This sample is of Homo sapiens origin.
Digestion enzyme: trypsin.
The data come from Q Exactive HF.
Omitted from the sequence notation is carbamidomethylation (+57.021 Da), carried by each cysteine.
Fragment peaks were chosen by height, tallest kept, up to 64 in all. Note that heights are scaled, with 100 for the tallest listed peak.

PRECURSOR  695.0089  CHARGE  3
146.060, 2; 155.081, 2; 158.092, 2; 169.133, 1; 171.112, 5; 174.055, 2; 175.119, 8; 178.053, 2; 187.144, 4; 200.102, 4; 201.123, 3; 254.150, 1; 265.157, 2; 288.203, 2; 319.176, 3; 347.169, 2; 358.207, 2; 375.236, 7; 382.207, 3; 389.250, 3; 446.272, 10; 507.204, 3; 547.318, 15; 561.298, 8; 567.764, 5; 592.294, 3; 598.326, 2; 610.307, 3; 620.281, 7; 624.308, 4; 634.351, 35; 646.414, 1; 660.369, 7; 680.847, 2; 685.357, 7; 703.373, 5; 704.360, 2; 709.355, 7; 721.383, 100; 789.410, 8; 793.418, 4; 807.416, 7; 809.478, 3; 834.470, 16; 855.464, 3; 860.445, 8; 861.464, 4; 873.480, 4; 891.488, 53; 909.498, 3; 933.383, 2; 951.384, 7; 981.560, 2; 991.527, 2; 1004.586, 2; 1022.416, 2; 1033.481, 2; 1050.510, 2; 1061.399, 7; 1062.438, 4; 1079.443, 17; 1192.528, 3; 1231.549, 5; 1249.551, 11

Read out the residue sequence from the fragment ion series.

The precursor appears at m/z 695.0089 with charge 3+; its neutral mass is 2082.005 Da.

y ladder (C-terminus first), start = water + proton (19.018):
y1 175.119: +156.101 = R
y2 288.203: +113.084 = L/I
y3 375.236: +87.033 = S
y4 446.272: +71.036 = A
y5 547.318: +101.046 = T
y6 634.351: +87.033 = S
y7 721.383: +87.032 = S
y8 834.470: +113.087 = L/I
y9 891.488: +57.018 = G
y10 1004.586: +113.098 = L/I
Remainder from the last y ion to MH+: 1078.43 = a stretch of undetermined residues

Start at 1.007 (a proton) and follow the b series from the N-terminus:
b(n) 200.102: +199.095 = a gap (could be A + Q, in either order)
b(n) 347.169: +147.067 = F
b(n) 507.204: +160.035 = C(+57.02)
b(n) 620.281: +113.077 = L/I
b(n) 951.384: +331.103 = a stretch of undetermined residues
b(n) 1022.416: +71.032 = A
b(n) 1079.443: +57.027 = G
b(n) 1192.528: +113.085 = L/I
b(n) 1249.551: +57.023 = G

Combined: <199.095>FCL<331.103>AGLGLSSTASLR. These steps give only the mass of each gap. Any L could be I.

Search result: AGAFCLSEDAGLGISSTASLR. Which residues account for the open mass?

The gap of 199.095 is AGA, calculated 199.096.
The gap of 331.103 is SED, calculated 331.102.
Whole peptide: calculated 2082.005 Da, measured 2082.005.

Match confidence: very high, 99%
Identified fragments: y1-NH3 (158.092), int GL (171.112), y1 (175.119), b3 (200.102), int LS (201.123), y5-H2O(2+) (265.157), y2 (288.203), a4 (319.176), b4 (347.169), y3-NH3 (358.207), y3 (375.236), y4 (446.272), b5 (507.204), y5 (547.318), a6 (592.294), b6 (620.281), y6 (634.351), y7-H2O (703.373), y7-NH3 (704.360), y7 (721.383), y8 (834.470), y9-H2O (873.480), y9 (891.488), b9-H2O (933.383), b9 (951.384), y10 (1004.586), b10 (1022.416), b11 (1079.443), b12 (1192.528), b13-H2O (1231.549), b13 (1249.551)